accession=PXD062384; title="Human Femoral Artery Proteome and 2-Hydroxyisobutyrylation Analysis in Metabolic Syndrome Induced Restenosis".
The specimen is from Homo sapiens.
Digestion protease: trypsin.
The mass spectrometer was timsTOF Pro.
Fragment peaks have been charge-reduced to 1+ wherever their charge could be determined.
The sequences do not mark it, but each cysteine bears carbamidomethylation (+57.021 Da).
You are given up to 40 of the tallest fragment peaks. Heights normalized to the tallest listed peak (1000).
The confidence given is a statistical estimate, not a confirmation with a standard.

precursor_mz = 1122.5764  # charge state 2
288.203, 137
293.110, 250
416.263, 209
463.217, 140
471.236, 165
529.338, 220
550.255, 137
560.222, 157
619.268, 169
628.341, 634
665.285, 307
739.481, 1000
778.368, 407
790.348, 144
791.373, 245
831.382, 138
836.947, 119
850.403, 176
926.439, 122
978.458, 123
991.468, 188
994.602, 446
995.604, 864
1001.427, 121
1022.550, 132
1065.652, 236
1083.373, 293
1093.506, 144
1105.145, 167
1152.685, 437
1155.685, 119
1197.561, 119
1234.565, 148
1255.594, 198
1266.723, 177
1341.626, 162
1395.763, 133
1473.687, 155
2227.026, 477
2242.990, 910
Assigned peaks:
| m/z | ion |
|---|---|
| 288.203 | y_2 +LR |
| 416.263 | y_3 +Q |
| 529.338 | y_4 +L |
| 739.481 | y_6 +PI |
| 994.602 | y_9 +PGT |
| 1065.652 | y_10 +A |
| 1152.685 | y_11 +S |
| 1266.723 | y_12 +N |
| 1395.763 | y_13 +E |
| 550.255 | b_5 |
| 665.285 | b_6 +D |
| 778.368 | b_7 +L |
| 978.458 | b_9 +AE |
| 831.382 | b_8-H2O |
| 463.217 | VYEA internal |
First choice: SVYEADLAENSAPGTPILQLR, 99%
PTMs: none
Formula: C98H158N26O34
Precursor mass error: -2.3 ppm
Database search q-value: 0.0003
Source protein: Protocadherin-7 (PCDH7, O60245)
Residues: 311-331
Neutral mass: 2243.138 Da
Order taken from the database: S1-A5, P13-T15, P16-I17, L20-R21